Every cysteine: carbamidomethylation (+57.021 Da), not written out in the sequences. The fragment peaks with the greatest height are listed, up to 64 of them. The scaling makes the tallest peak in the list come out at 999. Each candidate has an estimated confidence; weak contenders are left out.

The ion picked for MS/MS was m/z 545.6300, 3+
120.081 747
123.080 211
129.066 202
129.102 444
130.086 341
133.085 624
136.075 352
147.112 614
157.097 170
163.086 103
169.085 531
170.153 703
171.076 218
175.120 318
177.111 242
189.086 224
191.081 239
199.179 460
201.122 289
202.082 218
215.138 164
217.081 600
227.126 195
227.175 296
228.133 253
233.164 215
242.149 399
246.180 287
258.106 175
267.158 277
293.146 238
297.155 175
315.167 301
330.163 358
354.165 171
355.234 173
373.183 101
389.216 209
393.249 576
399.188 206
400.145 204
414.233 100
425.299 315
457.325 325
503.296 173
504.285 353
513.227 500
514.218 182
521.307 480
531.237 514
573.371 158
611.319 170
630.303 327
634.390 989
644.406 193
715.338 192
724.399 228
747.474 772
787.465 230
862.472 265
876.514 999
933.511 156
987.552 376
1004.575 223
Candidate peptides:
* TDLSNVQELLQFVK picked at isotope +1 (probable)
Chemical formula: C73H120N18O24
Matched intensity: 63%
Cleavages seen: 11 of 13
Source protein: Protein O-glucosyltransferase 1 (POGLUT1, Q8NBL1)
Protein's organism: Homo sapiens
Precursor neutral mass: 1633.868 Da (M+1 peak)
Residues whose order the peaks leave open: T1-D2, S4-N5
Identified fragments: y1 at 147.112; y2 at 246.180; y3 at 393.249; y4 at 521.307; y5 at 634.390; y6 at 747.474; y7 at 876.514; y8 at 1004.575; b2 at 217.081; b3 at 330.163; b5 at 531.237; b6 at 630.303; y1-H2O at 129.102; y1-NH3 at 130.086; y4-H2O at 503.296; y4-NH3 at 504.285; y8-NH3 at 987.552; b4-H2O at 399.188; b5-H2O at 513.227; b5-NH3 at 514.218; a2 at 189.086; internal LL-CO at 199.179; internal LS at 201.122; internal SN at 202.082; internal LL at 227.175; internal VQ at 228.133; internal LQ at 242.149; internal QE at 258.106; internal LSN-H2O at 297.155; internal LSN at 315.167; internal LLQ at 355.234; internal LQF at 389.216; internal LSNV at 414.233; immonium F at 120.081

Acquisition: Derived from Homo sapiens. Conditions of this sample: run type: fraction series; strain: HEK293; material: cells; dose: 1 mg peptide; fraction: 02. The protease here was trypsin. Fragmentation was carried out by HCD.